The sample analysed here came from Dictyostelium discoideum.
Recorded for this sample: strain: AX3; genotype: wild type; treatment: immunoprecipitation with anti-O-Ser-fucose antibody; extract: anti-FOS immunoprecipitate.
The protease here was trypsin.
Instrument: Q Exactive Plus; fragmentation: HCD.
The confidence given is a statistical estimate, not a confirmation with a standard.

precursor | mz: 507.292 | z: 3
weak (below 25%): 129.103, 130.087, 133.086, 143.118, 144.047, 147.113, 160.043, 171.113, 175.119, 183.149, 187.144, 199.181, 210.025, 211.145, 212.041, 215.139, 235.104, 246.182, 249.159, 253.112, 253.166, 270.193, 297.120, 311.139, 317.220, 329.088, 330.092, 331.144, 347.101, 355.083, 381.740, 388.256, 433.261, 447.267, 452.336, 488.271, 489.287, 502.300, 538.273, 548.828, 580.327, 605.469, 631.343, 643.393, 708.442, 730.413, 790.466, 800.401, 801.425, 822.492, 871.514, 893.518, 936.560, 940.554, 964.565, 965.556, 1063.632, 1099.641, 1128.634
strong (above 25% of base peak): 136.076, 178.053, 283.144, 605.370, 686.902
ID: FYIRPIVENAAVK [0.99]
Mods: none; Theoretical neutral mass: 1518.8558 Da; Explained intensity: 63%; Bonds covered: 11 of 12; Source protein: Small ribosomal subunit protein eS26 (rps26, Q54TL8); Order not shown by the fragments: P5-I6
Ion assignments: 129.103 (y1-H2O); 130.087 (y1-NH3); 136.076 (Y immonium); 143.118 (AV-CO internal); 147.113 (y1); 171.113 (AV internal); 183.149 (PI-CO internal); 211.145 (PI internal); 246.182 (y2); 270.193 (IR internal); 283.144 (a2); 311.139 (b2); 317.220 (y3); 388.256 (y4); 502.300 (y5); 548.828 (y10^2); 580.327 (b4); 605.370 (y11^2); 631.343 (y6); 686.902 (y12^2); 730.413 (y7); 790.466 (b6); 871.514 (b7-H2O); 940.554 (y9)